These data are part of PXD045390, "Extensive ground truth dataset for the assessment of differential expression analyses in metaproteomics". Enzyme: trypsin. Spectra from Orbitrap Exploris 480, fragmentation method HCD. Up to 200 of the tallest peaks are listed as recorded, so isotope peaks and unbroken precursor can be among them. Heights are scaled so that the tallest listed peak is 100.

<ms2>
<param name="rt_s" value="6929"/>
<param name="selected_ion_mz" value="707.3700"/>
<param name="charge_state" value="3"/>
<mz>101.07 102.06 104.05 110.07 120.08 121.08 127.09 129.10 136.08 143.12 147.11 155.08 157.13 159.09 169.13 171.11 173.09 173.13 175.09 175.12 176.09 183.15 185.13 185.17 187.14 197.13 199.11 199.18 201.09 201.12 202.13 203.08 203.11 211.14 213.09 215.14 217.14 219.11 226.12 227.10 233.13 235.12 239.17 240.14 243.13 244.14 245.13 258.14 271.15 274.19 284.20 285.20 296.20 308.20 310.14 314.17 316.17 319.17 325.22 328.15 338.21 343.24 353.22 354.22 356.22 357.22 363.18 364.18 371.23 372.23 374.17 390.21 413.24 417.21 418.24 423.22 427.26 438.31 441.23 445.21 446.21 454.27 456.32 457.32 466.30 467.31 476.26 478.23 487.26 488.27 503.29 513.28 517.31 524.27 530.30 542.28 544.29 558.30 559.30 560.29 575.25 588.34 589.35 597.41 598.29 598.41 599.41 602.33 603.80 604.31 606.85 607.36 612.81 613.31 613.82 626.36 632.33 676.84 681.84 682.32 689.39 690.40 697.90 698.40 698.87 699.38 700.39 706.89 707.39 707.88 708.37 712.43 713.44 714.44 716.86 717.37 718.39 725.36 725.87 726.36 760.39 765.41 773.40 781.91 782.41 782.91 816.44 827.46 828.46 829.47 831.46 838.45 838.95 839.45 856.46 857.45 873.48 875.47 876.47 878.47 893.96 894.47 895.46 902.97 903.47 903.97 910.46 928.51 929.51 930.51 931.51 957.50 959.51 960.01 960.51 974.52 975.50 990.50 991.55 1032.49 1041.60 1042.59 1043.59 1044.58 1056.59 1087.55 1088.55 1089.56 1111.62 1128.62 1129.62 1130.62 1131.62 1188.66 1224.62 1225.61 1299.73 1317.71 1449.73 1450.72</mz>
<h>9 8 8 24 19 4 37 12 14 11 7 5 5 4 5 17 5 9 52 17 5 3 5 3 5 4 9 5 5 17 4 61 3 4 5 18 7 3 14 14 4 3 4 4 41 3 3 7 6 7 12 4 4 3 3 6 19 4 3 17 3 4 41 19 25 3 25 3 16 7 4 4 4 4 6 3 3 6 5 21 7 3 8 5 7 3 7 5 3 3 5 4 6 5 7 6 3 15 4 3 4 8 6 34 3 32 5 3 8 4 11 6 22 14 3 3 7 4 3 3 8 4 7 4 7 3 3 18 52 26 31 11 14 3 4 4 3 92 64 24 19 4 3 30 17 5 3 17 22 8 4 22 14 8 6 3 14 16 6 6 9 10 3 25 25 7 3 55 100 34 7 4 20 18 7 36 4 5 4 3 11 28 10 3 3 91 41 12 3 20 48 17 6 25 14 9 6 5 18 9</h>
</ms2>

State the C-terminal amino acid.
Arginine, R.

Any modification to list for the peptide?
Negative.

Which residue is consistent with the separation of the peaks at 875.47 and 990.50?
A difference of 115.03 is observed; it matches aspartate (D), residue mass 115.03.

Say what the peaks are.
175.12 -> y1; 319.17 -> y3; 418.24 -> y4; 517.31 -> y5; 588.34 -> y6; 689.39 -> y7; 875.47 -> y8; 990.50 -> y9; 1087.55 -> y10; 544.29 -> y10++; 1224.62 -> y11; 612.81 -> y11++; 676.84 -> y12++; 1449.73 -> y13; 725.36 -> y13++; 781.91 -> y14++; 838.45 -> y15++; 902.97 -> y16++; 959.51 -> y17++; 203.08 -> b2; 316.17 -> b3; 445.21 -> b4; 558.30 -> b5; 857.45 -> y8-H2O; 603.80 -> y11-H2O++; 716.86 -> y13-NH3++; 773.40 -> y14-NH3++; 893.96 -> y16-H2O++; 878.47 -> b8-H2O; 175.09 -> a2; 417.21 -> a4; 530.30 -> a5; 338.21 -> IEL-H2O internal; 356.22 -> IEL internal; 363.18 -> PQH internal; 476.26 -> LPQH internal; 487.26 -> MIEL internal; 575.25 -> PQHPD internal; 101.07 -> Q immonium; 102.06 -> E immonium; 104.05 -> M immonium; 110.07 -> H immonium; 159.09 -> W immonium; 176.09 -> a2 isotope; 357.22 -> IEL internal isotope; 364.18 -> PQH internal isotope; 446.21 -> b4 isotope; 559.30 -> b5 isotope; 589.35 -> y6 isotope; 604.31 -> y11-H2O++ isotope; 613.31 -> y11++ isotope; 613.82 -> y11++ 2nd isotope; 690.40 -> y7 isotope; 717.37 -> y13-NH3++ isotope; 725.87 -> y13++ isotope; 726.36 -> y13++ 2nd isotope; 782.41 -> y14++ isotope; 782.91 -> y14++ 2nd isotope; 838.95 -> y15++ isotope; 839.45 -> y15++ 2nd isotope; 894.47 -> y16-H2O++ isotope; 903.47 -> y16++ isotope; 903.97 -> y16++ 2nd isotope; 960.01 -> y17++ isotope; 960.51 -> y17++ 2nd isotope; 1088.55 -> y10 isotope; 1089.56 -> y10 2nd isotope

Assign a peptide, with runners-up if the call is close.
AMIELLPQHPDWTAVVSGR (99%)
Probable second peptide in the scan: LGLSITDDPLIVR (2+), giving 171.11 -> b2; 274.19 -> y2; 284.20 -> b3; 371.23 -> b4; 597.41 -> y5; 700.39 -> b7; 712.43 -> y6; 827.46 -> y7; 928.51 -> y8; 1128.62 -> y10